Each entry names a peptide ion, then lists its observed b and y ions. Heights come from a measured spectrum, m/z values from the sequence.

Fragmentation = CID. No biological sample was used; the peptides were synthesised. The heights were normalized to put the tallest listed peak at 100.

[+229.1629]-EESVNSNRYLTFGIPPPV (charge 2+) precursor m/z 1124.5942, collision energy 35
409.245 31 y4
488.255 2 b2
674.356 2 b4
687.382 1 y12 2+
761.889 2 b11 2+
787.920 1 y14 2+
788.399 2 b5
827.466 1 y8
835.423 3 b12 2+
837.454 2 y15 2+
863.934 19 b13 2+
875.431 2 b6
920.476 23 b14 2+
940.550 1 y9
945.491 6 y17 2+
969.002 10 b15 2+
989.474 2 b7
1017.528 11 b16 2+
1066.055 9 b17 2+
1103.614 5 y10
1145.575 2 b8
1259.715 1 y11
1421.722 4 b10
1460.790 1 y13
1522.770 3 b11
1574.833 2 y14
1669.838 3 b12
1726.860 2 b13
1760.933 1 y16
1839.944 100 b14
1936.997 1 b15

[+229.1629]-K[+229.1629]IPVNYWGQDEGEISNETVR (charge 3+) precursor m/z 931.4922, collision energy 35
294.218 5 b1 2+
350.760 14 b2 2+
375.235 5 y3
399.286 2 b3 2+
448.820 14 b4 2+
474.243 1 y8 2+
504.278 5 y4
505.842 68 b5 2+
587.428 98 b1
618.321 9 y5
680.413 43 b7 2+
688.818 3 y12 2+
700.512 35 b2
705.353 40 y6
708.924 36 b8 2+
717.329 15 y13 2+
772.953 37 b9 2+
797.565 2 b3
810.368 6 y14 2+
818.437 35 y7
830.467 100 b10 2+
891.900 3 y15 2+
894.988 47 b11 2+
896.633 14 b4
923.499 2 b12 2+
947.479 8 y8
948.922 5 y16 2+
988.020 33 b13 2+
1004.501 44 y9
1010.676 15 b5
1044.562 28 b14 2+
1046.982 5 y18 2+
1088.078 9 b15 2+
1103.524 2 y19 2+
1133.543 41 y10
1145.099 4 b16 2+
1173.740 19 b6
1209.621 6 b17 2+
1248.570 30 y11
1260.145 3 b18 2+
1309.679 9 b19 2+
1359.819 14 b7
1376.629 6 y12
1416.840 11 b8
1433.650 41 y13
1619.730 7 y14
1782.793 2 y15
1896.836 2 y16

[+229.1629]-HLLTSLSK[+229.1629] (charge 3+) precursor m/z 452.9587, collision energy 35
288.700 4 y3 2+
297.202 8 b3 2+
332.216 2 y4 2+
347.726 16 b4 2+
367.229 4 b1
376.276 46 y1
382.739 30 y5 2+
391.242 23 b5 2+
439.281 69 y6 2+
463.308 100 y2
480.313 6 b2
491.300 21 b7 2+
576.392 12 y3
593.397 16 b3
663.424 8 y4
694.445 6 b4
764.472 5 y5
781.477 4 b5

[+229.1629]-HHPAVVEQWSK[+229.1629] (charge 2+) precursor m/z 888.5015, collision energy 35
367.229 21 b1
376.276 4 y1
463.308 7 y2
503.282 3 y6 2+
504.288 37 b2
636.861 2 y9 2+
649.387 6 y3
672.378 3 b4
705.391 7 y10 2+
771.446 6 b5
777.446 14 y4
870.515 10 b6
906.488 9 y5
999.557 7 b7
1005.557 13 y6
1104.625 8 y7
1127.616 4 b8
1175.662 9 y8
1272.715 100 y9
1313.695 3 b9
1409.774 19 y10

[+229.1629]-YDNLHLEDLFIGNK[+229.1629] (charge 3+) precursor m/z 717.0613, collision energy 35
376.276 7 y1
436.727 8 b5 2+
490.319 19 y2
493.269 7 b6 2+
508.260 3 b2
547.340 86 y3
557.790 17 b7 2+
615.304 52 b8 2+
622.303 2 b3
639.369 1 y9 2+
660.424 46 y4
671.846 100 b9 2+
735.387 7 b4
745.380 72 b10 2+
801.922 83 b11 2+
807.493 29 y5
821.462 2 y12 2+
830.433 33 b12 2+
872.446 5 b5
887.454 12 b13 2+
920.577 6 y6
985.530 2 b6
1035.604 5 y7
1164.646 4 y8
1277.730 2 y9

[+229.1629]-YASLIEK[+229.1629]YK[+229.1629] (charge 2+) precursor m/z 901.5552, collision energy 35
376.276 49 y1
393.234 37 b1
464.271 30 b2
513.323 7 y4 2+
539.339 53 y2
551.303 54 b3
569.865 9 y5 2+
626.407 11 y6 2+
632.389 28 b7 2+
664.387 79 b4
669.924 18 y7 2+
705.442 30 y8 2+
713.921 32 b8 2+
777.471 68 b5
896.597 23 y3
906.513 30 b6
1025.640 100 y4
1138.724 77 y5
1251.808 35 y6
1263.771 46 b7
1338.840 58 y7
1409.877 47 y8
1426.835 39 b8

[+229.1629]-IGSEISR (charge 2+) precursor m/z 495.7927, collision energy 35
175.119 22 y1
262.151 3 y2
343.254 19 b1
375.235 58 y3
400.276 8 b2
504.278 3 y4
591.310 6 y5
616.350 100 b4
648.331 55 y6
729.434 47 b5
816.466 39 b6

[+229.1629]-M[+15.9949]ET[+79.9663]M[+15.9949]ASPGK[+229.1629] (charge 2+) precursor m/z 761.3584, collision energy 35
309.195 2 y4 2+
376.276 25 y1
377.206 6 b1
418.231 1 y6 2+
433.297 8 y2
506.248 20 b2
530.350 100 y3
573.259 25 y8 2+
617.382 44 y4
687.262 7 b3
688.419 38 y5
834.298 3 b4
835.455 46 y6
905.335 16 b5
992.367 12 b6
1016.469 7 y7
1089.420 3 b7
1145.511 2 y8
1146.441 2 b8

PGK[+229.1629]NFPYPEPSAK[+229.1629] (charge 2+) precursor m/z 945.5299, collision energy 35
376.276 16 y1
447.313 9 y2
512.339 7 b3
534.345 2 y3
626.382 18 b4
630.335 6 b9 2+
631.398 100 y4
632.842 18 y9 2+
757.896 2 b12 2+
760.440 3 y5
773.451 61 b5
857.493 75 y6
868.493 17 y11 2+
870.503 8 b6
897.004 13 y12 2+
1020.556 6 y7
1033.567 47 b7
1117.609 75 y8
1130.620 3 b8
1259.662 78 b9
1264.677 13 y9
1356.715 1 b10
1378.720 9 y10
1443.747 7 b11
1514.784 14 b12
1735.978 13 y11